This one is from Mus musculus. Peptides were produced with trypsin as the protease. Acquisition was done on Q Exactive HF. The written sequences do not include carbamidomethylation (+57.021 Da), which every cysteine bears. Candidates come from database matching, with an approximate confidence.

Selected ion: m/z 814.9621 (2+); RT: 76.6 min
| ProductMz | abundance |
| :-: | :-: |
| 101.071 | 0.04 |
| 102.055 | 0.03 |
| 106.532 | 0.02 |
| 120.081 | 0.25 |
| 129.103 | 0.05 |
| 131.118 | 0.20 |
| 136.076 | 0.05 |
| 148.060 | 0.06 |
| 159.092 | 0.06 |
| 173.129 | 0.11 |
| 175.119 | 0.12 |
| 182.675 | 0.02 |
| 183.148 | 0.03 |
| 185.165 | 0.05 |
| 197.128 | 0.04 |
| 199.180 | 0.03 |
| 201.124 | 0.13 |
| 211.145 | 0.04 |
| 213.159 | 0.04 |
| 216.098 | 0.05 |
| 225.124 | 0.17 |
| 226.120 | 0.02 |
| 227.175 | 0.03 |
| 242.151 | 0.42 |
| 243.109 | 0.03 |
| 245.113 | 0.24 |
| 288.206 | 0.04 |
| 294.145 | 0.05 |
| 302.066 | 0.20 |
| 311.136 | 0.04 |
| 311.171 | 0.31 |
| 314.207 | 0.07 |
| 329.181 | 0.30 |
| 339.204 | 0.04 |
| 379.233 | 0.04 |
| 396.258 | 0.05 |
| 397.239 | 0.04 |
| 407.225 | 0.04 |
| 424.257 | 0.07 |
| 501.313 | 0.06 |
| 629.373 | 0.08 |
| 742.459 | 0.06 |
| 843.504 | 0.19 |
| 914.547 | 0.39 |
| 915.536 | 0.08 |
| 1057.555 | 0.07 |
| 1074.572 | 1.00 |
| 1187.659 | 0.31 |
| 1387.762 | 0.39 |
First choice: LQSLLCATLQNVLR
Estimated probability: 0.99
Elemental formula: C70H125N21O21S
Precursor mass error: +1.0 ppm
Intensity explained: 73%
Cleavages seen: 11 of 13
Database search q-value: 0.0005
From protein: Importin subunit beta-1 (Kpnb1, P70168)
Protein positions: 580-593
Taxon: Mus musculus
Specificity: one end was not made by the enzyme
Order not shown by the fragments: L1-Q2, N11-V12
Identified fragments: y9 at 1074.572, b2 at 242.151, y8 at 914.547, y12 at 1387.762, y10 at 1187.659, b3-H2O at 311.171, b3 at 329.181, y7 at 843.504, b2-NH3 at 225.124, internal SL at 201.124, y1 at 175.119, internal SL-CO at 173.129, y5 at 629.373, b4-H2O at 424.257, y9-NH3 at 1057.555, internal SLL at 314.207, y6 at 742.459, y4 at 501.313, internal QS at 216.098, internal VL-CO at 185.165, immonium Q at 101.071, y2 at 288.206, internal VL at 213.159, internal LL-CO at 199.180, internal QN at 243.109, internal LL at 227.175